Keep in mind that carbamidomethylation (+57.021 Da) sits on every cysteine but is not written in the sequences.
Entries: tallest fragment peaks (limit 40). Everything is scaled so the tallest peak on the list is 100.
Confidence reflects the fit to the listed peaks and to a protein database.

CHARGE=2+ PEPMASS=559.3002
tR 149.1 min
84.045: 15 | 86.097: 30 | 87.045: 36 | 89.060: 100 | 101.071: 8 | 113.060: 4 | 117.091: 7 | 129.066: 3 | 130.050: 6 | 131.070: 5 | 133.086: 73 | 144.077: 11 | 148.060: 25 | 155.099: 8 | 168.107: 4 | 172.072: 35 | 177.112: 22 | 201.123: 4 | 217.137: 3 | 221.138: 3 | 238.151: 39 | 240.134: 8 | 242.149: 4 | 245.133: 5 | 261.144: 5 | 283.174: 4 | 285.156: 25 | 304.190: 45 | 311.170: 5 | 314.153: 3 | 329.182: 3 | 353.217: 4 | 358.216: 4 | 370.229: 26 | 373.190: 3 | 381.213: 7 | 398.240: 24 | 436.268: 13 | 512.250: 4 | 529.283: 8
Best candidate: [+43.0058]-QLLMLQSLE (confidence 0.90)
Formula: C48H84N12O16S; Calculated mass: 1116.5849 Da; Precursor error: +0.9 ppm; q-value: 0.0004; Taxon: Rattus norvegicus; Order not shown by the fragments: L5-S7
Explained peaks: immonium E-H2O = 84.045 | immonium L/I = 86.097 | immonium Q = 101.071 | y1-H2O+ = 130.050 | a1+ = 144.077 | y1+ = 148.060 | b1+ = 172.072 | y2+ = 261.144 | b2+ = 285.156 | int(LQS-H2O) = 311.170 | int(LQS) = 329.182 | int(LLM) = 358.216 | int(MLQ) = 373.190 | b3-NH3+ = 381.213 | b3+ = 398.240 | b4-NH3+ = 512.250 | b4+ = 529.283

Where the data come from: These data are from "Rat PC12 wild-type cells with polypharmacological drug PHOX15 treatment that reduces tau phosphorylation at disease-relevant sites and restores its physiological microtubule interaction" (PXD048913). Sample origin: Rattus norvegicus. Digest: trypsin. Data were collected on Q Exactive.